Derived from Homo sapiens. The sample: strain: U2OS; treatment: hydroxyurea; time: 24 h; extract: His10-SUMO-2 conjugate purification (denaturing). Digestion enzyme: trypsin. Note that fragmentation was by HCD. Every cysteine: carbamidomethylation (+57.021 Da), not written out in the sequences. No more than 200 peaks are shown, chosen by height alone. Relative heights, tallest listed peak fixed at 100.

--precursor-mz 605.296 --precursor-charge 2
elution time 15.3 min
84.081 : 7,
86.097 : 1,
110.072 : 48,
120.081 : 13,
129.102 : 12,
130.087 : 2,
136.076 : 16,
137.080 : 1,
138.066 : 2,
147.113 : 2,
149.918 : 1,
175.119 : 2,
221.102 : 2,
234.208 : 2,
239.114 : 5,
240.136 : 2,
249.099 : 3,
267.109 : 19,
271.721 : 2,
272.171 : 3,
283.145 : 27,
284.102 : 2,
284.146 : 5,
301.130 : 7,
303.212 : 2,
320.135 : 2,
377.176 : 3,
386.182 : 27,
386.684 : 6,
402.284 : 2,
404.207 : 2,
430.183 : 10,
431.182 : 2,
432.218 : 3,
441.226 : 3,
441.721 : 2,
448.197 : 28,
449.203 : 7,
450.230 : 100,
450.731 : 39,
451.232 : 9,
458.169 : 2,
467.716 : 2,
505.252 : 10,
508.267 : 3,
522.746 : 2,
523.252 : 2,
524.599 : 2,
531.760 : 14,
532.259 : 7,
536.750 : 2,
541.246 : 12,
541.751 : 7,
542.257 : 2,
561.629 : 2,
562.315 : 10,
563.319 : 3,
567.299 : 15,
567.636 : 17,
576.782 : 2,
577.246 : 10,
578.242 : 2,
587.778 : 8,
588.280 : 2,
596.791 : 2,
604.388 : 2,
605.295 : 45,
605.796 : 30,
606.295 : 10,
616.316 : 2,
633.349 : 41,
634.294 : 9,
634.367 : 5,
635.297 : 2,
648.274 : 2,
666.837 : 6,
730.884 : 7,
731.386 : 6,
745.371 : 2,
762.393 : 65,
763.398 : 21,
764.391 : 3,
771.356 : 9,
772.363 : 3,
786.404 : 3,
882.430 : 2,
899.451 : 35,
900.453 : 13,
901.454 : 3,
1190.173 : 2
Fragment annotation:
y1 +K: 147.113
y2 +R: 303.212
y3 +V: 402.284
y4 +C: 562.315
y5 +A: 633.349
y6 +E: 762.393
y7 +H: 899.451
y7 2+: 450.230
y8 2+ +Y: 531.760
b3 +FYH: 448.197
b4 +E: 577.246
b5 +A: 648.274
y1-H2O: 129.102
y1-NH3: 130.087
y5-NH3: 616.316
y6-NH3: 745.371
y7-NH3: 882.430
y7-H2O 2+: 441.226
y7-NH3 2+: 441.721
y8-NH3 2+: 523.252
b3-H2O: 430.183
a2: 283.145
precursor-NH3 2+: 596.791
precursor 2+: 605.295
internal-HE-CO: 239.114
internal-HE-H2O: 249.099
internal-HE: 267.109
internal-YH: 301.130
immonium K-NH3: 84.081
immonium H: 110.072
immonium F: 120.081
immonium Y: 136.076
immonium Y isotope: 137.080
a2 isotope: 284.146
b3-H2O isotope: 431.182
b3 isotope: 449.203
y7 2+ isotope: 450.731
y7 2+ 2nd isotope: 451.232
y8 2+ isotope: 532.259
y4 isotope: 563.319
precursor 2+ isotope: 605.796
precursor 2+ 2nd isotope: 606.295
y6 isotope: 763.398
y7 isotope: 900.453
y7 2nd isotope: 901.454
Peptide: FYHEACVRK (0.99)
PTMs: only the fixed ones
Calculated monoisotopic mass: 1208.5761 Da
Matched intensity: 77%
Protein match: Histone-lysine N-methyltransferase NSD3 (NSD3, Q9BZ95)
Position in protein: 773-781
Organism: Homo sapiens
Precursor neutral mass: 1208.577 Da
Order not shown by the fragments: none